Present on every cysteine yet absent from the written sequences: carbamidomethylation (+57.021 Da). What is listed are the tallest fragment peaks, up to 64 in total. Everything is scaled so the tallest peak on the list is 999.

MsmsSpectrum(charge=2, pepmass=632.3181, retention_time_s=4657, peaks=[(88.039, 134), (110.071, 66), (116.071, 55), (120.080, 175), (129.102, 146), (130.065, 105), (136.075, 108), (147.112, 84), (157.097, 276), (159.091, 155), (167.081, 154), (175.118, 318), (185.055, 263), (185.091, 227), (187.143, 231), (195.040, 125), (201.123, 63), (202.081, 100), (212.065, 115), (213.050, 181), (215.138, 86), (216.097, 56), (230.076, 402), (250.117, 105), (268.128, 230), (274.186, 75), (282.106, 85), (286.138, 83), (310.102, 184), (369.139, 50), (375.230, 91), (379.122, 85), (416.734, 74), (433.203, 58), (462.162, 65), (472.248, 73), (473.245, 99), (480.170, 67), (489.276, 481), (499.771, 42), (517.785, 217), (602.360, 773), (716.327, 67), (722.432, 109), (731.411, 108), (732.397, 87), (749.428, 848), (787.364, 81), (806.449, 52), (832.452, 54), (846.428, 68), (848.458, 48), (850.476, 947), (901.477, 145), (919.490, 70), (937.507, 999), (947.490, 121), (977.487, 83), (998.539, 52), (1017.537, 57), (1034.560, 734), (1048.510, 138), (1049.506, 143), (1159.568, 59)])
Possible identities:
1) DNPSTFINTVR - high
Modifications: none; Elemental formula: C54H86N16O19; Order not shown by the fragments: D1-N2
Identified fragments: 175.118 is y1, 274.186 is y2, 375.230 is y3, 489.276 is y4, 602.360 is y5, 749.428 is y6, 850.476 is y7, 937.507 is y8, 1034.560 is y9, 517.785 is y9++, 230.076 is b2, 472.248 is y4-NH3, 731.411 is y6-H2O, 732.397 is y6-NH3, 416.734 is y7-H2O++, 919.490 is y8-H2O, 1017.537 is y9-NH3, 212.065 is b2-H2O, 213.050 is b2-NH3, 310.102 is b3-NH3, 88.039 is a1, 202.081 is a2, 157.097 is int PS-CO, 167.081 is int PS-H2O, 185.091 is int PS, 201.123 is int TV, 216.097 is int NT, 268.128 is int PST-H2O, 286.138 is int PST, 433.203 is int PSTF, 120.080 is imm. F

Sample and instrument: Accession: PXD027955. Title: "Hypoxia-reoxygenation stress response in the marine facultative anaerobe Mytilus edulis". The sample is from Mytilus edulis. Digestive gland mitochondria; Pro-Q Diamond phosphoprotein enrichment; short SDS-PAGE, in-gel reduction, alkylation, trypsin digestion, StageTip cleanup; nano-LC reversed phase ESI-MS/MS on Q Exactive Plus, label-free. Recorded for this sample: material: digestive gland mitochondria; extract: phosphoprotein enrichment; treatment: hypoxia-reoxygenation (10 min anoxia, 15 min reoxygenation). The proteins underwent trypsin digestion.